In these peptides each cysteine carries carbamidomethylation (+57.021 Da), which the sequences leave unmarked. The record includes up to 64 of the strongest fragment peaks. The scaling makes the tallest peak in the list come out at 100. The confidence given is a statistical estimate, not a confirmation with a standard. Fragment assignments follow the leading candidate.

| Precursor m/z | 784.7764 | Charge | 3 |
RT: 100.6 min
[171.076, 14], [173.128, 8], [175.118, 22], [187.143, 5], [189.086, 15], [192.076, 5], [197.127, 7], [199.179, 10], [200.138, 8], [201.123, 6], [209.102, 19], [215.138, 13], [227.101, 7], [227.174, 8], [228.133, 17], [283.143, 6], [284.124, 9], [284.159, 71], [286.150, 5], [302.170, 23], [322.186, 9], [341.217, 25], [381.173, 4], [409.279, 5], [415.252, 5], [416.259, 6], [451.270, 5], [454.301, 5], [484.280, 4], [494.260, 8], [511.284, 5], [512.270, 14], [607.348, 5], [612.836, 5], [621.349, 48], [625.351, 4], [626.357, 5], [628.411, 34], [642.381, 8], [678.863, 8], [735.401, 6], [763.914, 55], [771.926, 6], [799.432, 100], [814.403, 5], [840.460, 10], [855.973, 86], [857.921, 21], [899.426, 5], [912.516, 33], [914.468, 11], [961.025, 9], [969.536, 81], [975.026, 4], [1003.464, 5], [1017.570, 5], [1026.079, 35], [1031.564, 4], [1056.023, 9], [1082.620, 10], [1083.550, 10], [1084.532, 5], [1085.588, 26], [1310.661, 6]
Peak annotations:
y1 +R: 175.118
y4 +LAG: 416.259
y6 +IV: 628.411
y11: 1085.588
y12++ +R: 621.349
y13++ +D: 678.863
y14++ +L: 735.401
y15++ +G: 763.914
y16++ +A: 799.432
y17++ +I: 855.973
y18++ +L: 912.516
y19++ +N: 969.536
y20++ +L: 1026.079
y21++ +L: 1082.620
b2 +ST: 189.086
b3 +L: 302.170
b4 +L: 415.252
b6 +NL: 642.381
y3-NH3: 286.150
y12-NH3++: 612.836
y19-NH3++: 961.025
y20-NH3++: 1017.570
b2-H2O: 171.076
b3-H2O: 284.159
b5-H2O: 511.284
b5-NH3: 512.270
b6-NH3: 625.351
internal TL-CO: 187.143
internal TL-H2O: 197.127
internal LL-CO: 199.179
internal LN-CO: 200.138
internal TL: 215.138
internal LL: 227.174
internal LN: 228.133
internal LLN: 341.217
internal LLNL: 454.301
Top hit: STLLNLIAGLDRPTSGDIVLAGR
Est. probability: 99%
Close rivals: none close
Modified residues: none; Monoisotopic mass: 2351.3173 Da; Bonds covered: 14 of 22; Protein match: ABC transporter domain-containing protein (NITMOv2_0966, A0A0K2G8W3); Location: 45-67; Neutral mass: 2351.307 Da

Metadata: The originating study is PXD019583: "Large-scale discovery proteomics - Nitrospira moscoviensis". The sample derives from Nitrospira moscoviensis. The digest was prepared with trypsin. Instrument used: Q Exactive.